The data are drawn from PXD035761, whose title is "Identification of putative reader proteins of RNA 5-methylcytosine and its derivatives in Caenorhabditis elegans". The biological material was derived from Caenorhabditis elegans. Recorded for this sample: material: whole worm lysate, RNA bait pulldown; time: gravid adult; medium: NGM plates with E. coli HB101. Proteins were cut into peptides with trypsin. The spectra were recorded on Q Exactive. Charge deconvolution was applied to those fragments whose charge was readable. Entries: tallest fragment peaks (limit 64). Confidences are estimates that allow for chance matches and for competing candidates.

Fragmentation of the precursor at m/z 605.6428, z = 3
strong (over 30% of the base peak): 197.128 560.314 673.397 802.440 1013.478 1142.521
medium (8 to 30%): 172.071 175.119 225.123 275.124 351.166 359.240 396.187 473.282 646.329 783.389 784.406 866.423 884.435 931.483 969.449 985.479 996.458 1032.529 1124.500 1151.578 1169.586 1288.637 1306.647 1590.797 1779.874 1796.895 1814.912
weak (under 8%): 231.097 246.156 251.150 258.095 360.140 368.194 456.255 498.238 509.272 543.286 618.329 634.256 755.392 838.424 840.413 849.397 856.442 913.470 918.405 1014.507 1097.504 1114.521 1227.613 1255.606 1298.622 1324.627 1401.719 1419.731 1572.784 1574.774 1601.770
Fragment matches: 560.314 is y5; 1142.521 is b10; 197.128 is a2; 802.440 is y7; 673.397 is y6; 1013.478 is b9; 1814.912 is precursor; 1169.586 is y10; 1306.647 is y11; 473.282 is y4; 931.483 is y8; 1124.500 is b10-H2O; 1032.529 is y9; 175.119 is y1; 1151.578 is y10-H2O; 1590.797 is y14; 783.389 is b7; 884.435 is b8; 1288.637 is y11-H2O; 396.187 is b4; 646.329 is b6; 985.479 is a9; 996.458 is b9-NH3; 275.124 is int HH; 359.240 is y3; 225.123 is b2; 172.071 is int GN; 866.423 is b8-H2O; 1114.521 is a10; 755.392 is a7; 246.156 is y2; 1572.784 is y14-H2O; 509.272 is b5; 368.194 is a4; 498.238 is b9-H2O++; 231.097 is int TE; 251.150 is int LH; 856.442 is a8; 1255.606 is b11; 1419.731 is y12; 1227.613 is a11; 1324.627 is b12-H2O; 360.140 is int TEE; 1401.719 is y12-H2O; 456.255 is y4-NH3; 913.470 is y8-H2O; 543.286 is y5-NH3
Proposed sequence: [Gln->pyro-Glu]-QIGNLHHTEEISNLAR, probability 0.99
Formula: C77H123N25O26; Theoretical neutral mass: 1813.9071 Da; Mass error: -0.3 ppm; Backbone bonds with an ion: 13 of 15; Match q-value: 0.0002; Source protein: Acetyl-CoA carboxylase (pod-2, H2L0M0); Residues: 1019-1034; Precursor neutral mass: 1813.907 Da; Order not shown by the fragments: Q1-I2, G3-N4